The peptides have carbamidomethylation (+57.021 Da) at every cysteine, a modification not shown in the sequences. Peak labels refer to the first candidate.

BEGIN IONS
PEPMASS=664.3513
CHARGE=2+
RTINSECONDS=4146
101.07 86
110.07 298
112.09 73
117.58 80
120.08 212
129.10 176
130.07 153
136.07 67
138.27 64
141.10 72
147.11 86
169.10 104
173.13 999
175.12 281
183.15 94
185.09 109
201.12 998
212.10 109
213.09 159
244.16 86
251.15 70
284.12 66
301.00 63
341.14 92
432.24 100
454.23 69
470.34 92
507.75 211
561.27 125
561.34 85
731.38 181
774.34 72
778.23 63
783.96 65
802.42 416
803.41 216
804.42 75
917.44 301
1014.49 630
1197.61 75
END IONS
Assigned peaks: 175.12 (y1); 432.24 (y3); 561.27 (y4); 731.38 (y6); 802.42 (y7); 917.44 (y8); 1014.49 (y9); 507.75 (y9^2); 201.12 (b2); 173.13 (a2); 185.09 (internal PD-28); 213.09 (internal PD); 284.12 (internal PDA); 341.14 (internal PDAG); 454.23 (internal PDAGI); 112.09 (immonium R-17)
Assignment: TVLPDAGIEAWR - very high, 99%
Mods: none
Chemical formula: C60H94N16O18
Calculated mass: 1326.6932 Da
Intensity explained: 65%
Taxon: Nitrospira moscoviensis
Precursor neutral mass: 1326.688 Da
Stretches of unproven order: T1-V2, G7-I8, A10-W11

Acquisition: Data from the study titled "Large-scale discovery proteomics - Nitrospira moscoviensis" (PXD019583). The biological source of the sample is Nitrospira moscoviensis. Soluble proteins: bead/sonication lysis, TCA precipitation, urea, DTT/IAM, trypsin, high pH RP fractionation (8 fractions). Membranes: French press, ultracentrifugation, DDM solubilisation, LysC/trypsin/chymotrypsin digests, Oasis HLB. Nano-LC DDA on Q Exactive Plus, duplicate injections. Recorded for this sample: run type: fraction series; strain: M-1; genome: NZ_CP011801.1; material: cells; medium: NOB mineral salts medium with nitrite; setting: membrane bioreactor, steady state; extract: soluble protein fraction, high pH reversed-phase fractionated; fraction: high pH fraction 8. Digested with trypsin.